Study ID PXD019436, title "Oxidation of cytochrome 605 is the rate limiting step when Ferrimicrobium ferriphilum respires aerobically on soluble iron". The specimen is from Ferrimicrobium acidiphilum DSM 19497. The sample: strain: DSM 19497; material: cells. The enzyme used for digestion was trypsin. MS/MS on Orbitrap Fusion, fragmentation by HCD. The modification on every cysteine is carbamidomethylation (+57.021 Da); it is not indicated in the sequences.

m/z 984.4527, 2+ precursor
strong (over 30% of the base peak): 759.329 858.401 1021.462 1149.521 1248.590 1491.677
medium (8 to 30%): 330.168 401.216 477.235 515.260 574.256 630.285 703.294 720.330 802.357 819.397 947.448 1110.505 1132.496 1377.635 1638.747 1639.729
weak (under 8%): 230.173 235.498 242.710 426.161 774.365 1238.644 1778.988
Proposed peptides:
1) TDLFNEVQYVEDNPER (confidence 0.99)
Mods: none
Calculated mass: 1966.8908 Da
Bond coverage: 11 of 15
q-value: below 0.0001
Protein: Tryptophan--tRNA ligase (trpS, A0A0D8FX80)
Residues: 226-241
Species: Ferrimicrobium acidiphilum
Measured neutral mass: 1966.891 Da
Order not fixed by the main ion series: T1-L3, P14-R16
Peak annotations: y3 +PER 401.216, y4 +N 515.260, y5 +D 630.285, y6 +E 759.329, y7 +V 858.401, y8 +Y 1021.462, y9 +Q 1149.521, y10 +V 1248.590, y11 +E 1377.635, y12 +N 1491.677, y13 +F 1638.747, b3 +TDL 330.168, b4 +F 477.235, b6 +NE 720.330, b7 +V 819.397, b8 +Q 947.448, b9 +Y 1110.505, y9-NH3 1132.496, b5-NH3 574.256, b6-NH3 703.294, b7-NH3 802.357